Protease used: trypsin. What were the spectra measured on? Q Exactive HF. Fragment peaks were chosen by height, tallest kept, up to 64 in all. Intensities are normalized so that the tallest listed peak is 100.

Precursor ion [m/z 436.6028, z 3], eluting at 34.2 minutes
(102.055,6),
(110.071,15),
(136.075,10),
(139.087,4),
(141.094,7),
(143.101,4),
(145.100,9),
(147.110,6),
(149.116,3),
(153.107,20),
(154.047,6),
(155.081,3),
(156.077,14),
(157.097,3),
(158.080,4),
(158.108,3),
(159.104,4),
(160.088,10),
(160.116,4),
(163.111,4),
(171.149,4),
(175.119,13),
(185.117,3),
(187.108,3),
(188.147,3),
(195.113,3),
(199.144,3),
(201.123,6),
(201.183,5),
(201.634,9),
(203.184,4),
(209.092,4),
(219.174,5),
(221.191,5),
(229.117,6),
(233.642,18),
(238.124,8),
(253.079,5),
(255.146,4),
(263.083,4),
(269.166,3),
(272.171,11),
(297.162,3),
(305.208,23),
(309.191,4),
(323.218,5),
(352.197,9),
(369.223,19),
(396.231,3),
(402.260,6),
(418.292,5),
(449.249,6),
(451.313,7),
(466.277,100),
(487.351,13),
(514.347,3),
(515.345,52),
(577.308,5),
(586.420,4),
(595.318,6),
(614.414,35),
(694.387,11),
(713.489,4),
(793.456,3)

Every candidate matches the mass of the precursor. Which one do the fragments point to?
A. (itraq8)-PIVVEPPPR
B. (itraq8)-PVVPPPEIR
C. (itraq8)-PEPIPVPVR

A - (itraq8)-PIVVEPPPR. Matched b and y ions by option: 13 for A, 2 for B and 2 for C.

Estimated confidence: almost certain, 99%
Peak labels: 102.06 (imm E) | 171.15 (internal VV-CO) | 175.12 (y1) | 185.12 (y3²⁺) | 195.11 (internal PP) | 199.14 (internal VV) | 201.12 (internal VE-CO) | 229.12 (internal VE) | 233.64 (y4²⁺) | 255.15 (y2-NH3) | 272.17 (y2) | 352.20 (y3-NH3) | 369.22 (y3) | 402.26 (b1) | 449.25 (y4-NH3) | 466.28 (y4) | 487.35 (a2) | 515.35 (b2) | 577.31 (y5-H2O) | 586.42 (a3) | 595.32 (y5) | 614.41 (b3) | 694.39 (y6) | 713.49 (b4) | 793.46 (y7)